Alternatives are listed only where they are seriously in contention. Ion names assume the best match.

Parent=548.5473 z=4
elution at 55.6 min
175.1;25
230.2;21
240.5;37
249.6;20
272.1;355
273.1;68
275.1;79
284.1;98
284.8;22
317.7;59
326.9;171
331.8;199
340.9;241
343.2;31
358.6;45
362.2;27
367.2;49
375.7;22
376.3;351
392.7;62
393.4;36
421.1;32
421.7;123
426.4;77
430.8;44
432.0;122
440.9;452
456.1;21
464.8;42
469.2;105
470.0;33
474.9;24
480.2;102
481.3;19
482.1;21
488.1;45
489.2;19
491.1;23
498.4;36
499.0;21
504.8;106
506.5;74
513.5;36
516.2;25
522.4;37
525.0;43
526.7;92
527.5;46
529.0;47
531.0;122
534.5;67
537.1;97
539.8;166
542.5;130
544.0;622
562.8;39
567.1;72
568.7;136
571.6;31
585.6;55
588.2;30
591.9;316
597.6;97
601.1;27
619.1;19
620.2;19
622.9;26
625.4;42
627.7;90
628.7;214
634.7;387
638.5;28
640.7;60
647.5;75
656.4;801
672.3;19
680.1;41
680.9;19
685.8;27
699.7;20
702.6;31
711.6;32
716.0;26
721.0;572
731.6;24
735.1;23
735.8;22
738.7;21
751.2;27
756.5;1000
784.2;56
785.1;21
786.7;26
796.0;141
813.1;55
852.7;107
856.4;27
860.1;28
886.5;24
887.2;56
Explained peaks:
* 175.1 = y_1 +R
* 272.1 = y_2 +P
* 627.7 = y_11^2+
* 656.4 = y_12^2+ +G
* 721.0 = y_13^2+ +E
* 756.5 = y_14^2+ +A
* 542.5 = y_15^3+ +L
* 343.2 = b_1 +(+229.16)-I
* 480.2 = b_2 +H
* 284.1 = b_3^2+ +S
* 340.9 = b_4^2+ +L
* 376.3 = b_5^2+ +A
* 440.9 = b_6^2+ +E
* 469.2 = b_7^2+ +G
* 796.0 = b_13^2+
* 531.0 = b_13^3+
* 852.7 = b_14^2+ +I
* 504.8 = b_8^2+ or y_14^3+
* 544.0 = prec-H2O^4+
* 481.3 = b_2 iso1
Putative IDs:
* (+229.16)-IHSLAEGAERPAEISEPR (99%)
Modifications: a TMT 6/10/11-plex tag on the N-terminus; Bond coverage: 11 of 17; From protein: Large ribosomal subunit protein uL4m (Mrpl4, Q9DCU6); Species: Mus musculus; Residues whose order the peaks leave open: A8-E13, S15-E16

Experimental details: The sample is from Mus musculus. The peptides come from proteins digested with trypsin. How were the ions fragmented? By CID. MS2 resolution: low (0.5 m/z tolerance).